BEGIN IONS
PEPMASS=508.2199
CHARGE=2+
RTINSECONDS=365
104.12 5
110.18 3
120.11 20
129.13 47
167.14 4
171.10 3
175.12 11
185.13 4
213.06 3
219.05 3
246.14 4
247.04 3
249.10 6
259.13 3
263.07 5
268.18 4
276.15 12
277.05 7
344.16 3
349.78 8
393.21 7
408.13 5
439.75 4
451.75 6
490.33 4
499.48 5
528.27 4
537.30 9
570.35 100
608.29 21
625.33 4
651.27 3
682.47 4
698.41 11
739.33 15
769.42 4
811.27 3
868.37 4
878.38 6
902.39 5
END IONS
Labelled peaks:
175.12 → y1 +R
276.15 → y2 +T
537.30 → y4 +FN
608.29 → y5 +A
739.33 → y6 +M
868.37 → y7 +E
277.05 → b2 +M[Oxidation]E
408.13 → b3 +M
249.10 → a2
104.12 → Imm-M
Interpretation: M[Oxidation]EMAFNTR, probability 99%
Formula: C41H66N12O14S2 | Bonds covered: 6 of 7 | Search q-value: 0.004 | Precursor neutral mass: 1014.425 Da

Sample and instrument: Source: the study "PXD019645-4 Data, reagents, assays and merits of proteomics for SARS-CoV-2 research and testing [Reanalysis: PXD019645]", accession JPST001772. The digestion used trypsin. Run on Orbitrap Fusion Lumos. Low-resolution MS/MS; allow 0.5 m/z on fragment masses.